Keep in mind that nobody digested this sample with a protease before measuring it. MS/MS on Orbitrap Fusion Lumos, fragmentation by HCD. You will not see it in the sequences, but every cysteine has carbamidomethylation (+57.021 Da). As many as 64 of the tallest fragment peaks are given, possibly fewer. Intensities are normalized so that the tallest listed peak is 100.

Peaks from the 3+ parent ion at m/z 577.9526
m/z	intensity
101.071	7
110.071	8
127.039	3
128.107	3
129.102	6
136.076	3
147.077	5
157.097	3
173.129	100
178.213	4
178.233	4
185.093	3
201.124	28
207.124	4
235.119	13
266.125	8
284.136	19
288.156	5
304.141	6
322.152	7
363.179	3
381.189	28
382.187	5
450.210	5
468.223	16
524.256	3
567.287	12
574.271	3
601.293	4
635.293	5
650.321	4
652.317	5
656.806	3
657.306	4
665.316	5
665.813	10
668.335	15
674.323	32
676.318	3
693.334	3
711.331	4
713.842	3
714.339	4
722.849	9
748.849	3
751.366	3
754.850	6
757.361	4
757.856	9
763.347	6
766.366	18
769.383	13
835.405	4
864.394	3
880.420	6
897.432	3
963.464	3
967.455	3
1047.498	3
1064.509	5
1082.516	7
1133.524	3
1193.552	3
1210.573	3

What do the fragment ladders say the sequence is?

The precursor m/z of 577.9526 at charge 3+ translates to a neutral mass of 1730.836 Da.

Start at 19.018 (water plus a proton) and follow the y series from the C-terminus:
y1 147.077: +128.059 = Q
y2 284.136: +137.059 = H
y3 381.189: +97.053 = P
y4 468.223: +87.034 = S
y5 567.287: +99.064 = V
y6 668.335: +101.048 = T
y7 769.383: +101.048 = T
y8 897.432: +128.049 = Q
y10 1082.516: +185.084 = possibly A + N, or G + Q
y11 1210.573: +128.057 = Q
The gap from the last y ion to the whole peptide (MH+) is 521.27, which corresponds to a gap (residues unknown)

b ladder, starting at 1.007 for a proton, read from the N-terminus:
b2 201.124: +200.117 = possibly L/I + S, or T + V
b3 288.156: +87.032 = S
b ion 650.321: +362.165 = a gap (residues unknown)
b ion 835.405: +185.084 = possibly A + N, or G + Q
b ion 963.464: +128.059 = Q
b ion 1064.509: +101.045 = T

Joining the ladders at b 288.156 and y 1210.573: 234.12 = possibly H + P

From these steps alone: [200.117 Da]S[234.12 Da]Q[185.084 Da]QTTVSPHQ.

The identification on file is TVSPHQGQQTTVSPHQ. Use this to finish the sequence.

Gap 200.117 -> TV (200.116)
Gap 234.12 -> PH (234.112)
Gap 185.084 -> GQ (185.080)
Whole peptide: calculated 1730.834 Da, measured 1730.836.

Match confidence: 0.99
Fragment annotation:
101.071: Q immonium
110.071: H immonium
147.077: y1
157.097: internal SP-CO
173.129: a2
185.093: internal SP
201.124: b2
207.124: internal PH-CO
235.119: internal PH
266.125: y2-H2O
284.136: y2
288.156: b3
304.141: internal SPH-H2O
322.152: internal SPH
363.179: y3-H2O
381.189: y3
450.210: y4-H2O
468.223: y4
567.287: y5
574.271: b11-H2O++
650.321: b6
665.316: y12-H2O++
665.813: y12-NH3++
668.335: y6
674.323: y12++
676.318: internal PHQGQQ
713.842: y13-H2O++
714.339: y13-NH3++
722.849: y13++
751.366: y7-H2O
757.361: y14-H2O++
757.856: y14-NH3++
766.366: y14++
769.383: y7
835.405: b8
880.420: y8-NH3
897.432: y8
963.464: b9
1047.498: b10-NH3
1064.509: b10
1082.516: y10
1193.552: y11-NH3
1210.573: y11